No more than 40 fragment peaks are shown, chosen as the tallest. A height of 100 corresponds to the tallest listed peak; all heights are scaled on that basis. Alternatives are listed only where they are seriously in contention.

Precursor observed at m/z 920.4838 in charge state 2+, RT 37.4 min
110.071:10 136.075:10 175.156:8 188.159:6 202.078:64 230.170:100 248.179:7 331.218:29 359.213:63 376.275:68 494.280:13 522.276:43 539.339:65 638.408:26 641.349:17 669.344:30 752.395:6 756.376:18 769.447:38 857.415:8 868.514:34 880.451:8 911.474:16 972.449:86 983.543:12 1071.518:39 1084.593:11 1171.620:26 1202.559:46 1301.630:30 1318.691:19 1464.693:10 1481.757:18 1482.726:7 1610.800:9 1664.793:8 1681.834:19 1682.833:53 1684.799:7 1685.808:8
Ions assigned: y1 (376.275), y2 (539.339), y3 (638.408), y4 (769.447), y5 (868.514), y6 (983.543), y7 (1084.593), y8 (1171.620), y9 (1318.691), y10 (1481.757), b1 (359.213), b2 (522.276), b3 (669.344), b4 (756.376), b6 (972.449), b7 (1071.518), b8 (1202.559), b9 (1301.630), b10 (1464.693), a1 (331.218), a2 (494.280), a3 (641.349), prec-H2O(2+) (911.474), imm. Y (136.075), cleaved tag (230.170)
Suggested sequence: [TMT6plex]-EYFSTDVMVYK[TMT6plex] [confident, 99%]
Modifications: a TMT 6/10/11-plex tag on the N-terminus and a TMT 6/10/11-plex tag on K11 | Chemical formula: C80[13C]8H132N14[15N]2O24S | Calculated mass: 1838.9530 Da | Matched intensity: 79% | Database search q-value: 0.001 | Precursor neutral mass: 1838.953 Da | Order taken from the database: none

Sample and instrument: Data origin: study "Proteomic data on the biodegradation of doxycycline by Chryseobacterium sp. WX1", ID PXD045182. The analysed material came from Chryseobacterium sp. P567. Digestion was done with trypsin. Instrument and fragmentation method: Orbitrap Exploris 480, HCD.